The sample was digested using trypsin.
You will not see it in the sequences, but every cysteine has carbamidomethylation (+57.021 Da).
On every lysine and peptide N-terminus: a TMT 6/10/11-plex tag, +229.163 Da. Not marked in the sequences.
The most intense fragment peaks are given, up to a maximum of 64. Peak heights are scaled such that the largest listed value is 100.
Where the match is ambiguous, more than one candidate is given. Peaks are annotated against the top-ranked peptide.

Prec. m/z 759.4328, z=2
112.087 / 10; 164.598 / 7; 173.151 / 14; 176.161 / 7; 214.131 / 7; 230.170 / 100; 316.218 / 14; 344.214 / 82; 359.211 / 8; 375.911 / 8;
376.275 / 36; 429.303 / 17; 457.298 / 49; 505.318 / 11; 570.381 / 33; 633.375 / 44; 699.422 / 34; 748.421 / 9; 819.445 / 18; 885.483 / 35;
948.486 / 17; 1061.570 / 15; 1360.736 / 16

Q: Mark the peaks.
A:
376.275  y1 +K
505.318  y2 +E
633.375  y3 +Q
819.445  y5 +AD
948.486  y6 +E
1061.570  y7 +L
344.214  b1 +N
457.298  b2 +I
570.381  b3 +L
699.422  b4 +E
885.483  b6 +AD
316.218  a1
429.303  a2
230.170  intact tag

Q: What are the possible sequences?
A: NILEADQEK
P(correct): 0.99

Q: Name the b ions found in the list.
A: b1, b2, b3, b4 and b6.

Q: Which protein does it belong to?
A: Serine/threonine-protein kinase TBK1 (TBK1, Q9UHD2), residues 283 to 291.

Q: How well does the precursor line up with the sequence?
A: Since the calculated m/z is 759.4324, the error works out to +0.5 ppm.